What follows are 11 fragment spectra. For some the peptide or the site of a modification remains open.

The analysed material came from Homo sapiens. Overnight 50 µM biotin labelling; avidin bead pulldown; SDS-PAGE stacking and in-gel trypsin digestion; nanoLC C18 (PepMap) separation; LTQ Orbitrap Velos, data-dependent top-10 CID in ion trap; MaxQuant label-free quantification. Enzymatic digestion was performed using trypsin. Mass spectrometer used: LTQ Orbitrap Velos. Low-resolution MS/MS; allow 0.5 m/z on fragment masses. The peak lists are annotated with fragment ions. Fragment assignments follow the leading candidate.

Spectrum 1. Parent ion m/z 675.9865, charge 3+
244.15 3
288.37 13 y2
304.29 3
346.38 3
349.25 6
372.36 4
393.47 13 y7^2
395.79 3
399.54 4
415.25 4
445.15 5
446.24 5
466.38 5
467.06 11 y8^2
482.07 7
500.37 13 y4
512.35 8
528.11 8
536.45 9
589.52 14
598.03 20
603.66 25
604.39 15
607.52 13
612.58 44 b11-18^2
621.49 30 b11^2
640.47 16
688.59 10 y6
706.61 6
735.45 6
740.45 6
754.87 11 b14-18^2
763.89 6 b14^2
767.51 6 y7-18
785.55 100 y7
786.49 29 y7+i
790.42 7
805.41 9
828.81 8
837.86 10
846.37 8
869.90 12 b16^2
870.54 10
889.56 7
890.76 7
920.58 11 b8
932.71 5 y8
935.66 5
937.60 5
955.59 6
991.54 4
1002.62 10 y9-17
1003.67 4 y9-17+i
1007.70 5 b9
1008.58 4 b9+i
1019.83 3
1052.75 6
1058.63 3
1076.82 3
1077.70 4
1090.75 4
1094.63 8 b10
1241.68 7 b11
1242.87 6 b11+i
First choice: GLPHWNSQSSM[Oxidation]PSTPDLR
Estimated confidence: highly likely, 90%
Calculated monoisotopic mass: 2024.9374 Da

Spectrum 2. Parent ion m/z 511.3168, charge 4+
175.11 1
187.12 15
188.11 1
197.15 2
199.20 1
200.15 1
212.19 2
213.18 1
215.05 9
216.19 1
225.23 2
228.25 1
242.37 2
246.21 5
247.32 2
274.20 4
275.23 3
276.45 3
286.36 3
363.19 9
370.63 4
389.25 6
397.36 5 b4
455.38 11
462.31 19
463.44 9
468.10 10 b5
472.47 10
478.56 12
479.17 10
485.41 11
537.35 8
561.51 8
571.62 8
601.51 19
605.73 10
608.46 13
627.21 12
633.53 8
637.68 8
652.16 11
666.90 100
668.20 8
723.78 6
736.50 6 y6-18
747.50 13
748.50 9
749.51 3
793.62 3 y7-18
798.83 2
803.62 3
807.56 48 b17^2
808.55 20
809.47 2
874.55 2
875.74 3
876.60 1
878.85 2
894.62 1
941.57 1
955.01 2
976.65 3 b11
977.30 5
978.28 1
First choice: [Acetyl]-AGLLALLGPAGRVGARVRPR
Estimated confidence: more likely than not, 80%
Alternatives: something unlisted [less likely, 20%]

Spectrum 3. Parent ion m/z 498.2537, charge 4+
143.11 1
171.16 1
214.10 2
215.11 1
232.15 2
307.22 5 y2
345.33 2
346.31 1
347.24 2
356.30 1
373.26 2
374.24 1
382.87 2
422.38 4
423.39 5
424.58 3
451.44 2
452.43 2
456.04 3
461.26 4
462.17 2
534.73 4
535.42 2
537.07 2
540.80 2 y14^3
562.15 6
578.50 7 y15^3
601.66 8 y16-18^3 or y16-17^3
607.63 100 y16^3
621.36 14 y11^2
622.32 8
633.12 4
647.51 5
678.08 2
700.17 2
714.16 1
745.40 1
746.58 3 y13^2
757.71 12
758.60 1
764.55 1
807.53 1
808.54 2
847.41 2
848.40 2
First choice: GLSLQHIGRPHSGIDDC[Carbamidomethyl]K
Estimated confidence: highly likely, 90%
Calculated monoisotopic mass: 1988.9850 Da

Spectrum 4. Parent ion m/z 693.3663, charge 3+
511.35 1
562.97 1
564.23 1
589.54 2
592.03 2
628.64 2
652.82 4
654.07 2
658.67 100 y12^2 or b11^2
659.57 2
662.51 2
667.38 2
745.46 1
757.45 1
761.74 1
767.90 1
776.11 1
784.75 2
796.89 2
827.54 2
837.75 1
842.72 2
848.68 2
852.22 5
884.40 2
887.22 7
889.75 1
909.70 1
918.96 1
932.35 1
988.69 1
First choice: EVTRYLRLGDIDAATEQK
Estimated confidence: about even, 60%
Alternatives: something unlisted [about even, 40%]

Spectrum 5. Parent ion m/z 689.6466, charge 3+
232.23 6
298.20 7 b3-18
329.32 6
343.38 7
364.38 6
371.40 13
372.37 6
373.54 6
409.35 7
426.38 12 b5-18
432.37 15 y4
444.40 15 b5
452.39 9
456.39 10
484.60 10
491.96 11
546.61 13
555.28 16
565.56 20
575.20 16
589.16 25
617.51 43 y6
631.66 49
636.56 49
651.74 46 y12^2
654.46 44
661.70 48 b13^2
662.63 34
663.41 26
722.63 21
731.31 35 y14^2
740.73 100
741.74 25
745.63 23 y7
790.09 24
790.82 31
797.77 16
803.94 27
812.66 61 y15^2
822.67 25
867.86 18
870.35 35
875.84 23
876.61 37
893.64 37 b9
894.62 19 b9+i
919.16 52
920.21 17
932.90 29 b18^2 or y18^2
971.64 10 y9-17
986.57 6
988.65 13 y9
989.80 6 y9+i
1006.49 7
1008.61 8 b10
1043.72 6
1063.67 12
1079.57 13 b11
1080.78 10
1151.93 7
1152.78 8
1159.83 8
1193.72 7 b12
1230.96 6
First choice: DSLGAYASQDANEQGQDLGK
Estimated confidence: almost certain, 99%
Calculated monoisotopic mass: 2065.9189 Da

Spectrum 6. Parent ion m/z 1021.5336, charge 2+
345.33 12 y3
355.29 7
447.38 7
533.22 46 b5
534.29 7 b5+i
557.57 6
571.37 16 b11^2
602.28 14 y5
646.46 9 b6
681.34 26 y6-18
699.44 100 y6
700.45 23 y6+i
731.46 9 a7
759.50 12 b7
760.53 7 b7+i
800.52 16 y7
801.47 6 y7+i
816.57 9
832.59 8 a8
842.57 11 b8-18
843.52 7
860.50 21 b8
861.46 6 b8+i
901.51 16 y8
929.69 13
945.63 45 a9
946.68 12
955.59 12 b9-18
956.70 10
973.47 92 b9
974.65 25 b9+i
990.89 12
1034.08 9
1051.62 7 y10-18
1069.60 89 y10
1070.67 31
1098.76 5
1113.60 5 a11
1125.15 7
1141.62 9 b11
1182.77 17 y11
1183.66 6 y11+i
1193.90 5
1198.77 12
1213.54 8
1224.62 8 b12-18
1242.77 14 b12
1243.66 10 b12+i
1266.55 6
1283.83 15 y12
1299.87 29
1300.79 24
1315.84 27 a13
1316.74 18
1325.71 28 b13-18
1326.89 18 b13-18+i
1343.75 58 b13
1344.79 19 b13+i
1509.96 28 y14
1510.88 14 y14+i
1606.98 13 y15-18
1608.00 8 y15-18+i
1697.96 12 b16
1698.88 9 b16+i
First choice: RSSSDLITLPATTPPC[Carbamidomethyl]PTK
Estimated confidence: almost certain, 99%
Calculated monoisotopic mass: 2041.0514 Da

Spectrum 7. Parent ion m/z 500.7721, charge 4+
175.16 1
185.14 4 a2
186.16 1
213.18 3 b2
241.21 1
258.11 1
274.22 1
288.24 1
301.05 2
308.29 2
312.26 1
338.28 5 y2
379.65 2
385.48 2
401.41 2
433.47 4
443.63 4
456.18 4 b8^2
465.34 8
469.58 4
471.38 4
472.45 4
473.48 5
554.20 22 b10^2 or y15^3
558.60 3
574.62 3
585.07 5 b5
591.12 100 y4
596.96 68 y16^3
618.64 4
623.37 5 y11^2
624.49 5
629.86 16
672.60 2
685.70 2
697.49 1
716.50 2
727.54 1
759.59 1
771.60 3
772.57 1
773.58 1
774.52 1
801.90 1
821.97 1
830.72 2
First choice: VLQEDLGRPVGSSAPRYR
Estimated confidence: highly likely, 95%
Calculated monoisotopic mass: 1999.0599 Da

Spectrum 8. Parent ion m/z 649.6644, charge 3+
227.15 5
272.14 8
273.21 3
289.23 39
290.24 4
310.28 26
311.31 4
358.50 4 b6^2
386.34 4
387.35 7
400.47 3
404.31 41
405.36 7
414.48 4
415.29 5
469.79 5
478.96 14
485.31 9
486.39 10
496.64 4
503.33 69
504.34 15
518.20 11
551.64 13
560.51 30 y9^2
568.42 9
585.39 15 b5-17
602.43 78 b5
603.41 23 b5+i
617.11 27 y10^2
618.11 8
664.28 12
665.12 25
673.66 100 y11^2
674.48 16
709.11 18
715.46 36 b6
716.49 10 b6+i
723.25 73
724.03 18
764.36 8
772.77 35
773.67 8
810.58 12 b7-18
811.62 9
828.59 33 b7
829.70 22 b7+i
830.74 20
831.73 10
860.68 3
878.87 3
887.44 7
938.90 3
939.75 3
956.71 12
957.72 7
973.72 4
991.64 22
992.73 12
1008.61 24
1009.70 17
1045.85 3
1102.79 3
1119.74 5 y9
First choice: GVEC[Carbamidomethyl]RLLEEENAMLRK
Estimated confidence: more likely than not, 75%
Alternatives: something unlisted [less likely, 25%]

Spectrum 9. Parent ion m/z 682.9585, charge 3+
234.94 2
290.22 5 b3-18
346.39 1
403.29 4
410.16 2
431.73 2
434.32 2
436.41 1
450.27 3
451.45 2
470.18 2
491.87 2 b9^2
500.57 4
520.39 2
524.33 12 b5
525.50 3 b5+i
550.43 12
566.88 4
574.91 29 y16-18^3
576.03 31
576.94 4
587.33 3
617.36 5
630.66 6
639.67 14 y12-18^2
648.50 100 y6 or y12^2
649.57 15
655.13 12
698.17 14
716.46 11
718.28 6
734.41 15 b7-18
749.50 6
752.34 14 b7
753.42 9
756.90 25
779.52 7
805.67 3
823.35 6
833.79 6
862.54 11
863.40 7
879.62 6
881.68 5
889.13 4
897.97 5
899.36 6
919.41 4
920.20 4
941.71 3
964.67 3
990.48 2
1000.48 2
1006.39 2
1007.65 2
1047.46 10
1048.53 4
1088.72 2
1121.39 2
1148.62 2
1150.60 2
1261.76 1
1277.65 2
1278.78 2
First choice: YSGESPMDDKSMAGLEDSK
Estimated confidence: more likely than not, 75%
Alternatives: something unlisted [less likely, 25%]

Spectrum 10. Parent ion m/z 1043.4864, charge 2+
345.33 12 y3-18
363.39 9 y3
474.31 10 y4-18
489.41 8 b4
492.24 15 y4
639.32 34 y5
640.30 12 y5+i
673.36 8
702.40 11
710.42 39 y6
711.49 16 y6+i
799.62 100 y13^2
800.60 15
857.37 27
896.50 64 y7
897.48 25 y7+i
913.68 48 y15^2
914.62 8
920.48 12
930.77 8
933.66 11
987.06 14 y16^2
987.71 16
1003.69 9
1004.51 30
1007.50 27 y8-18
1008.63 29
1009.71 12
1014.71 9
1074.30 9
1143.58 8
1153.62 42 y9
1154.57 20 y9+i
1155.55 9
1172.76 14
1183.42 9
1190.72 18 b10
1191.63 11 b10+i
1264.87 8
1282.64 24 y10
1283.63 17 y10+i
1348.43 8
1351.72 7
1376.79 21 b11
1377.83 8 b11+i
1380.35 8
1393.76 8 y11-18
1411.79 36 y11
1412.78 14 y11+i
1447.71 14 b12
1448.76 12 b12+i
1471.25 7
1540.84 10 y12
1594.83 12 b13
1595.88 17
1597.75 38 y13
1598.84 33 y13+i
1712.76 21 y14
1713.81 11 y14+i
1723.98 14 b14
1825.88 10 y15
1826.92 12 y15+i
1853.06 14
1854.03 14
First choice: LFLDGEEEKEWAFEESK
Estimated confidence: almost certain, 99%
Calculated monoisotopic mass: 2084.9579 Da

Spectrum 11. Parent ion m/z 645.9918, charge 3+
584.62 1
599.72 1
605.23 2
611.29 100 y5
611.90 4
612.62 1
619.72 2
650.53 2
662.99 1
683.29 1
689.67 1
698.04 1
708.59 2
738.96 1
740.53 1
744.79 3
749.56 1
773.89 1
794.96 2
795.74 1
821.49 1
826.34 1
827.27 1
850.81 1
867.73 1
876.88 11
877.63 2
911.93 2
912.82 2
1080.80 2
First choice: LVAAQQQC[Carbamidomethyl]NRRSFSDR
Estimated confidence: more likely than not, 75%
Alternatives: something unlisted [less likely, 25%]